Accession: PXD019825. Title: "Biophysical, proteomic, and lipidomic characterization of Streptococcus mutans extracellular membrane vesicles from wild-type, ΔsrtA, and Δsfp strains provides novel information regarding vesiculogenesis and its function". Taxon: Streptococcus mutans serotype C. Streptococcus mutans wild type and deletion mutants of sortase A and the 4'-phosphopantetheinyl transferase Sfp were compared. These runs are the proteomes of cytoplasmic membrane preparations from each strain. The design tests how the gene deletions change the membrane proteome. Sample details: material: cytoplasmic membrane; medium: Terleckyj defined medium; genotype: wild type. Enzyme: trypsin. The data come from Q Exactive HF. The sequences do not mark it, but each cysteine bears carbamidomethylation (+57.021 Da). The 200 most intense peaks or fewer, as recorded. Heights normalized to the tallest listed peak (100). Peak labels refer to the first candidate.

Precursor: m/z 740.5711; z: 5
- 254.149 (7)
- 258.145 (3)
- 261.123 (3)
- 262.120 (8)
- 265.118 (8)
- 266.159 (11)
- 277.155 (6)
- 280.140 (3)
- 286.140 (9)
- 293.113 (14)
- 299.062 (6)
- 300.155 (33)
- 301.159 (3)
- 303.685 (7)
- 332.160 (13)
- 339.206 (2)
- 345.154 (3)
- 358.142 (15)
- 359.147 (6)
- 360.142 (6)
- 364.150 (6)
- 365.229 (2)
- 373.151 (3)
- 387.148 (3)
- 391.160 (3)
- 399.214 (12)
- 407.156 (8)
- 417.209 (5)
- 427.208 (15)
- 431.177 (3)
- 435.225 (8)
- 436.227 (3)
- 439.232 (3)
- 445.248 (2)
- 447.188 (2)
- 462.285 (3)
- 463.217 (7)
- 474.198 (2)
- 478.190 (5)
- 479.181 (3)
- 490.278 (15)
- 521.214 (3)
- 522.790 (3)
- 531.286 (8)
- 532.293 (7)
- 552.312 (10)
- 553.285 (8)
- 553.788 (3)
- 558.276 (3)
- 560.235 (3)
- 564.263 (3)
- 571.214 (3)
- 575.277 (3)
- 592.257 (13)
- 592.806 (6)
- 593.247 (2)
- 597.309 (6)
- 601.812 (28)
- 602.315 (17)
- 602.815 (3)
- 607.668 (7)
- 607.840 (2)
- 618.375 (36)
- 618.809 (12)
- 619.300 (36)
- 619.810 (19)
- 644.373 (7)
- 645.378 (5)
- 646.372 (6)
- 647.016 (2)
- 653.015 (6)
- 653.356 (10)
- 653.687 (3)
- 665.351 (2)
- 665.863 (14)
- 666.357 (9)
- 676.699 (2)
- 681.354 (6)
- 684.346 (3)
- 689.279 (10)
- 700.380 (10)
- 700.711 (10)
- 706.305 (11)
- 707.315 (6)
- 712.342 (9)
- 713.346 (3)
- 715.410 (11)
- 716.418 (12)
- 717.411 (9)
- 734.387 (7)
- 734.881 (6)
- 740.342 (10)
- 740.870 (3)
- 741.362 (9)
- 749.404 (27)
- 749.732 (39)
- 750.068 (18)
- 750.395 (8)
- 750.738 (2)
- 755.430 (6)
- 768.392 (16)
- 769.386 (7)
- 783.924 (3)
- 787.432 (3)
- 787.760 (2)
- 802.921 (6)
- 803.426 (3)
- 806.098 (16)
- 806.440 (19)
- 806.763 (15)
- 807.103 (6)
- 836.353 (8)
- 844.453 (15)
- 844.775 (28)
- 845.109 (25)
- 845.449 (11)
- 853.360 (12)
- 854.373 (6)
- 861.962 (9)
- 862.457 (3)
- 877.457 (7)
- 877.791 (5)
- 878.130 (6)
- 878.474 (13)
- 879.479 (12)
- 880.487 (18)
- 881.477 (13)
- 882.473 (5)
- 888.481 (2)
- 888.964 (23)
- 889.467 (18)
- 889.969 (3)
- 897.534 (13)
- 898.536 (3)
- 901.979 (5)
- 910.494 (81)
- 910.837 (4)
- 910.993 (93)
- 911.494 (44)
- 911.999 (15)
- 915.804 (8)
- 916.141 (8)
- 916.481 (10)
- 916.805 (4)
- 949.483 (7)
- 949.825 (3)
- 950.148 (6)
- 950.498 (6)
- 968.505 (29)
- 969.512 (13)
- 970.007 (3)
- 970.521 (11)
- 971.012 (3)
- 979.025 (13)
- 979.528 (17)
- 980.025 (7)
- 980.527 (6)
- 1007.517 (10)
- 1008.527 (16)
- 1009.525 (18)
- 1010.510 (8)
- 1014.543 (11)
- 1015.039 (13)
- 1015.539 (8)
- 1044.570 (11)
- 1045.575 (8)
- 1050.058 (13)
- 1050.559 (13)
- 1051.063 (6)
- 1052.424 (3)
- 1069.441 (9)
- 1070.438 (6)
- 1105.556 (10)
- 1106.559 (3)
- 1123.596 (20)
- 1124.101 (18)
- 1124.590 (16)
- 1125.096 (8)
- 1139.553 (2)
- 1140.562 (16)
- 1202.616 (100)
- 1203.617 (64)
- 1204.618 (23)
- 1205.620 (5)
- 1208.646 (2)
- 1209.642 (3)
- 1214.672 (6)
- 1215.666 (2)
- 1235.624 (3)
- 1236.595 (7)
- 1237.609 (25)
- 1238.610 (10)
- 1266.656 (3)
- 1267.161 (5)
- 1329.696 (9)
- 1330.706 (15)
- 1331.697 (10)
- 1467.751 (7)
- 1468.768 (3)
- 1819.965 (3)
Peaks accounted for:
mz,ion
439.232,y3
552.312,y4
681.354,y5
768.392,y6
881.477,y7
968.505,y8
1105.556,y9
553.285,y9 2+
1202.616,y10
601.812,y10 2+
1330.706,y11
665.863,y11 2+
1467.751,y12
734.387,y12 2+
783.924,y13 2+
861.962,y15 2+
1819.965,y16
910.494,y16 2+
979.025,y17 2+
653.015,y17 3+
1014.543,y18 2+
676.699,y18 3+
1050.058,y19 2+
700.380,y19 3+
1123.596,y20 2+
749.404,y20 3+
1208.646,y22 2+
806.098,y22 3+
844.453,y23 3+
877.457,y24 3+
915.804,y25 3+
949.483,y26 3+
300.155,b3
463.217,b4
592.257,b5
706.305,b6
853.360,b7
1069.441,b9
950.498,y8-H2O
592.806,y10-H2O 2+
901.979,y16-NH3 2+
689.279,b6-NH3
836.353,b7-NH3
1052.424,b9-NH3
435.225,a4
564.263,a5
254.149,internal PGV
262.120,internal NF
265.118,internal TY
266.159,internal HK
277.155,internal LY
280.140,internal AAH
286.140,internal DGI
293.113,internal YE
364.150,internal FTD
365.229,internal VHK
373.151,internal ENF-H2O
387.148,internal DVDG
391.160,internal ENF
407.156,internal YEN
427.208,internal FAAH
431.177,internal TDVD
462.285,internal VHKP
478.190,internal NFTD
490.278,internal PGVVH
618.375,internal PGVVHK
301.159,b3 isotope
436.227,a4 isotope
553.788,y9 2+ isotope
602.315,y10 2+ isotope
602.815,y10 2+ 2nd isotope
700.711,y19 3+ isotope
749.732,y20 3+ isotope
750.068,y20 3+ 2nd isotope
806.440,y22 3+ isotope
862.457,y15 2+ isotope
877.791,y24 3+ isotope
878.130,y24 3+ 2nd isotope
882.473,y7 isotope
910.993,y16 2+ isotope
911.494,y16 2+ 2nd isotope
911.999,y16 2+ 3rd isotope
916.141,y25 3+ isotope
916.481,y25 3+ 2nd isotope
949.825,y26 3+ isotope
969.512,y8 isotope
970.521,y8 2nd isotope
979.528,y17 2+ isotope
980.025,y17 2+ 2nd isotope
980.527,y17 2+ 3rd isotope
1015.039,y18 2+ isotope
1015.539,y18 2+ 2nd isotope
1050.559,y19 2+ isotope
1051.063,y19 2+ 2nd isotope
1070.438,b9 isotope
1106.559,y9 isotope
1124.101,y20 2+ isotope
1203.617,y10 isotope
1204.618,y10 2nd isotope
1205.620,y10 3rd isotope
Best match: ADLYENFTDVDGIFAAHPGVVHKPHSISELTYR (firm, 99%)
PTMs: none
Bonds covered: 26 of 32
From protein: Aspartokinase (IGS65_000050, A0AAX1K2Q1)
Location: 212-244
Neutral mass: 3697.819 Da
Residues whose order the peaks leave open: A1-L3, G12-I13, G19-V20, T31-R33